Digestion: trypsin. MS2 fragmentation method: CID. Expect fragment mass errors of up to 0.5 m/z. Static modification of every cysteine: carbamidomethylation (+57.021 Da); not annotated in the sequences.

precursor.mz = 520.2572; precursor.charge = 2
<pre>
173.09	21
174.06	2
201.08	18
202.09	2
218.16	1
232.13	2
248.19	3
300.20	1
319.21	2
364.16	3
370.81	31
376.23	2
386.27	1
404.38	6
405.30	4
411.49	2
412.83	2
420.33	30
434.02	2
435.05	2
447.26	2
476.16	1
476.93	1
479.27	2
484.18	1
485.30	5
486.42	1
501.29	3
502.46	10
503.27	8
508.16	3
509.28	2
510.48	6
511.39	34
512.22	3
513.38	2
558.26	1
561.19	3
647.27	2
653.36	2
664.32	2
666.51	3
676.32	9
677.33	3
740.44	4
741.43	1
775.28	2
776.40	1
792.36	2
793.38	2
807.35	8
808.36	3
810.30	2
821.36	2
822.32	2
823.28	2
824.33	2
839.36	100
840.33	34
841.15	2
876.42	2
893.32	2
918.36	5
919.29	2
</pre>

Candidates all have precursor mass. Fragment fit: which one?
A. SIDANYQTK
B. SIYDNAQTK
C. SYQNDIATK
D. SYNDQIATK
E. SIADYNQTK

Final answer: B, SIYDNAQTK.

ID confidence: secure
Annotation: 248.19 is y2; 447.26 is y4; 561.19 is y5; 676.32 is y6; 839.36 is y7; 420.33 is y7++; 201.08 is b2; 364.16 is b3; 479.27 is b4; 664.32 is b6; 792.36 is b7; 821.36 is y7-H2O; 173.09 is a2; 511.39 is precursor-H2O++; 677.33 is y6 isotope; 840.33 is y7 isotope